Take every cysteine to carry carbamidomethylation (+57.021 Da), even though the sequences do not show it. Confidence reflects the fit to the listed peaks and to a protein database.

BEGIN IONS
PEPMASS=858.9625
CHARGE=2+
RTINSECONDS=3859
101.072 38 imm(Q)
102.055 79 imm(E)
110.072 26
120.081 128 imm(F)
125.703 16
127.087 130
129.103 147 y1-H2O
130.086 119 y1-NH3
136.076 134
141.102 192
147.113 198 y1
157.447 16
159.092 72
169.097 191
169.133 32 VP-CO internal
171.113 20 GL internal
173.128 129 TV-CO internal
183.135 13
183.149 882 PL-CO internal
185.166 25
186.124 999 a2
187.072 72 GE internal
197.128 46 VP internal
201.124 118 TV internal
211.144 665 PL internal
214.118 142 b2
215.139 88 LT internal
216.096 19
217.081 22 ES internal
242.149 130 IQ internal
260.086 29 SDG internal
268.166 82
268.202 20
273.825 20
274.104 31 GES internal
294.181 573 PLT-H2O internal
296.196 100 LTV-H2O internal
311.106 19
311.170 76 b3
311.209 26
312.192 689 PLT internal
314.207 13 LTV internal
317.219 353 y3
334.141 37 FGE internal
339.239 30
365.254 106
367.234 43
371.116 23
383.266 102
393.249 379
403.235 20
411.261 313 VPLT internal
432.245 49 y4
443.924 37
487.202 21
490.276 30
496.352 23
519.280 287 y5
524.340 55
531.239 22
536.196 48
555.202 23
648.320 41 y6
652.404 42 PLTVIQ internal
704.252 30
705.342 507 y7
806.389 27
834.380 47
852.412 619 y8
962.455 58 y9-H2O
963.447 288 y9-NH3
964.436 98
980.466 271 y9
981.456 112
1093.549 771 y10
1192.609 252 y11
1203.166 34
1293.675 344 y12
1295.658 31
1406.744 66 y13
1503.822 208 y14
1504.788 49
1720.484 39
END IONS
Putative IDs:
- NVPLTVIQFGESDGLK (0.99)
Chemical formula: C77H125N19O25
Calculated mass: 1715.9094 Da
Mass error: +0.6 ppm
Intensity explained: 81%
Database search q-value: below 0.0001
Order taken from the database: N1-V2, G14-L15

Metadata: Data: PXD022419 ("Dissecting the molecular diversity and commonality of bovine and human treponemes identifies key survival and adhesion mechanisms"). Proteins were digested with trypsin. Measured on Q Exactive.